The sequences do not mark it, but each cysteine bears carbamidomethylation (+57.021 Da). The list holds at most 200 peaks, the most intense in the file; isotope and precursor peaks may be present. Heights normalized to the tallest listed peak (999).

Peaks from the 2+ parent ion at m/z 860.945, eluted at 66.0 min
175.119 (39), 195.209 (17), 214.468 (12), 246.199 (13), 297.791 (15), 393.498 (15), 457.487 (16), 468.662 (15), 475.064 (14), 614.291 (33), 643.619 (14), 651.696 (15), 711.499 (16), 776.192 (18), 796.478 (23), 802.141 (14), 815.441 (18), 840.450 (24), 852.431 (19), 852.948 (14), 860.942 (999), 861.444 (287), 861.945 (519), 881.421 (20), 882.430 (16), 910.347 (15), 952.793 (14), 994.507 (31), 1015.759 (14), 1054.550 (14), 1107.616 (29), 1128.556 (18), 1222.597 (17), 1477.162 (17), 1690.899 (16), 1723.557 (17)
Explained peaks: 175.12 y1, 614.29 b5, 840.45 b7, 852.43 p-NH3^2, 860.94 p^2, 861.44 p^2+i, 861.95 p^2+2i, 881.42 y7, 882.43 y7+i, 994.51 y8, 1107.62 y9, 1128.56 b9
Rank 1: (+27.99)-VTNRDIICQIAYAR
Match confidence: less likely

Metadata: The sample was prepared from Mus musculus. Sample conditions: strain: CD-1 IGS. Protein cleavage by trypsin. The experiment used Orbitrap Fusion as its mass spectrometer.